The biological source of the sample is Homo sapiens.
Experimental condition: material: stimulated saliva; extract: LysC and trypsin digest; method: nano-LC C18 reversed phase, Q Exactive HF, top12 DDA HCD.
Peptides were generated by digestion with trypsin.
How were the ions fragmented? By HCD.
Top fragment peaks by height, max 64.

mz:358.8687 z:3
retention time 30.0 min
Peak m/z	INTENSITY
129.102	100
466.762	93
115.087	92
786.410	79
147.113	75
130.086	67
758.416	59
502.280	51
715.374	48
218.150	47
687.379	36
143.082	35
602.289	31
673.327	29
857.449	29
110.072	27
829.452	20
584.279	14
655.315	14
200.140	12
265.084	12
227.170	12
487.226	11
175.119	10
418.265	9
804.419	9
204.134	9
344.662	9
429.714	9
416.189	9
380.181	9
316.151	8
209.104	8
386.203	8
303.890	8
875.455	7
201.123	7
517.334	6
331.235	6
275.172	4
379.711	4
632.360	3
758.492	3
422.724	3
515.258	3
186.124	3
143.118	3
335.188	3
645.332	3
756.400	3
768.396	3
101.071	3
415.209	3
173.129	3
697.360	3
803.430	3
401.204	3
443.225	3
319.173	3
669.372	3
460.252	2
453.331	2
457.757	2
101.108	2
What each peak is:
* 147.113 = y1
* 218.150 = y2
* 331.235 = y3
* 418.265 = y4
* 517.334 = y5
* 632.360 = y6
* 466.762 = y9(2+)
* 502.280 = y10(2+)
* 335.188 = y10(3+)
* 143.082 = b2
* 857.449 = b9
* 129.102 = y1-H2O
* 130.086 = y1-NH3
* 200.140 = y2-H2O
* 201.123 = y2-NH3
* 457.757 = y9-H2O(2+)
* 115.087 = a2
* 829.452 = a9
* 416.189 = GSRD internal
* 101.108 = imm K
Top candidate: AAGSRDVSLAK
Match confidence: secure
Modifications: none
Chemical formula: C44H79N15O16
Precursor mass error: +1.3 ppm
Explained intensity: 56%
From protein: Polymeric immunoglobulin receptor (PIGR, P01833)
Organism: Homo sapiens
Stretches of unproven order: G3-R5